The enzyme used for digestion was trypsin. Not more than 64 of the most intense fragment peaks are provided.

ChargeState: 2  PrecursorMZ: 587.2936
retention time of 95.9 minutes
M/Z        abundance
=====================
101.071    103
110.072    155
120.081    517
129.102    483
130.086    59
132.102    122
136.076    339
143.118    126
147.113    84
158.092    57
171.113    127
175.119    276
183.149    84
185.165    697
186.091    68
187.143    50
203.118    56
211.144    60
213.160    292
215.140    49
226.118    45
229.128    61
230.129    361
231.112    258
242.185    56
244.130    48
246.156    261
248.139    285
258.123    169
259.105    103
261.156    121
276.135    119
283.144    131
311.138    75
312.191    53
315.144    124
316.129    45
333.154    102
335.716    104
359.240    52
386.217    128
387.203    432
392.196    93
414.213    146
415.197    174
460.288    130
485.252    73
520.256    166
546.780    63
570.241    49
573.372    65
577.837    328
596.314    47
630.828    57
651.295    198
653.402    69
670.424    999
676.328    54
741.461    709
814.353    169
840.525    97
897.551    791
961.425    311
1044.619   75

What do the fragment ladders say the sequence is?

At charge 2+, a precursor m/z of 587.2936 gives a neutral mass of 1172.573 Da.

The y ions, taken from the C-terminus, build up from water plus a proton (19.018):
y1 147.113: +128.095 = K
y2 261.156: +114.043 = N
y3 392.196: +131.040 = M
y? 520.256: +128.060 = a gap, perhaps Q, or A + G
y? 651.295: +131.039 = M
y? 814.353: +163.058 = Y
y? 961.425: +147.072 = F
MH+ - last y ion: 212.15 = a gap, perhaps L/I + V

That gives [212.15 Da]FYM[128.060 Da]MNK; these steps do not settle the rest.

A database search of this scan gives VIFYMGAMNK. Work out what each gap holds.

212.15 Da is VI, whose residues add up to 212.152.
128.060 Da is GA, whose residues add up to 128.059.
Whole peptide: calculated 1172.572 Da, measured 1172.573.

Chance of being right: 0.99
Assignments: 120.08 F immonium, 129.10 y1-H2O, 130.09 y1-NH3, 136.08 Y immonium, 147.11 y1, 185.17 a2, 213.16 b2, 244.13 y2-NH3, 261.16 y2, 392.20 y3, 520.26 y5, 651.30 y6, 814.35 y7, 961.43 y8
Apparently also in the isolation window: QFGVAPLTIAR (2+, m/z 586.84): 175.12 y1, 246.16 y2, 276.14 b2, 333.15 b3, 359.24 y3, 460.29 y4, 573.37 y5, 670.42 y6, 741.46 y7, 840.53 y8, 897.55 y9, 1044.62 y10